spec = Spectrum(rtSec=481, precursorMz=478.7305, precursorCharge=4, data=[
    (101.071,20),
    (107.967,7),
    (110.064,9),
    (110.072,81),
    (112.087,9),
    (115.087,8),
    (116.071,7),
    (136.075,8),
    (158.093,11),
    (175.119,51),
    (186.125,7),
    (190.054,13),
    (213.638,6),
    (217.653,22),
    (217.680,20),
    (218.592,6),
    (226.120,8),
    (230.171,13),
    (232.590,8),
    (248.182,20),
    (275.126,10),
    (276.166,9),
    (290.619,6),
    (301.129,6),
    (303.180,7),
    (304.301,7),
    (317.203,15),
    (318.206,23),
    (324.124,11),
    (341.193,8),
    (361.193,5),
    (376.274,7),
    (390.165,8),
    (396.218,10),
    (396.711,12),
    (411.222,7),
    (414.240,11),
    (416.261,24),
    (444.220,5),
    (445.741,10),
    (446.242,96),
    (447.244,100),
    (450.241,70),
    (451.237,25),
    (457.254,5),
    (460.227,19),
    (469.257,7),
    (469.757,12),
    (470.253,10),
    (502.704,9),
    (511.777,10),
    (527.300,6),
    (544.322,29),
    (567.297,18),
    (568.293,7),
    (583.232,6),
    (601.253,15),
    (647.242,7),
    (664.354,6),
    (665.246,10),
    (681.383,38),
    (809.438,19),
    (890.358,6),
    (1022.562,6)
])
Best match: [Acetyl]-M[Oxidation]HHGSGPQNVQHQLQR
Confidence: 99%
Close rivals: none
PTMs: acetylation on the N-terminus and oxidation on M1
Calculated monoisotopic mass: 1910.8918 Da
Bond coverage: 11 of 15
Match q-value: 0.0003
Protein: E1A-binding protein p400 (Ep400, A0A0G2JU09)
Location: 1-16
Measured neutral mass: 1910.893 Da
Order not shown by the fragments: G4-G6, P7-Q8
Identified fragments: 446.242 [y7-NH3++], 110.072 [immonium H], 175.119 [y1], 681.383 [y5], 544.322 [y4], 416.261 [y3], 101.071 [immonium Q], 809.438 [y6], 567.297 [y9-NH3++], 601.253 [b6-CH4SO], 190.054 [b1], 396.711 [y6-NH3++], 158.093 [y1-NH3], 324.124 [b6-H2O++], 511.777 [y8++], 665.246 [b6], 275.126 [internal-HH], 502.704 [b9++], 112.087 [immonium R-NH3], 341.193 [y5++], 232.590 [b3++], 226.120 [internal-PQ], 647.242 [b6-H2O], 303.180 [y2], 664.354 [y5-NH3], 527.300 [y4-NH3], 890.358 [b8]

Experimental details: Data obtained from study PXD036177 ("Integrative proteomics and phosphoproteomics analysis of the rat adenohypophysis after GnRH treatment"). Organism of origin: Rattus norvegicus. Sample details: material: adenohypophysis; multiplexed conditions: negative control and GnRH (gonadorelin) treated. The digesting enzyme was trypsin. The instrument was Q Exactive HF, and the fragmentation method was HCD.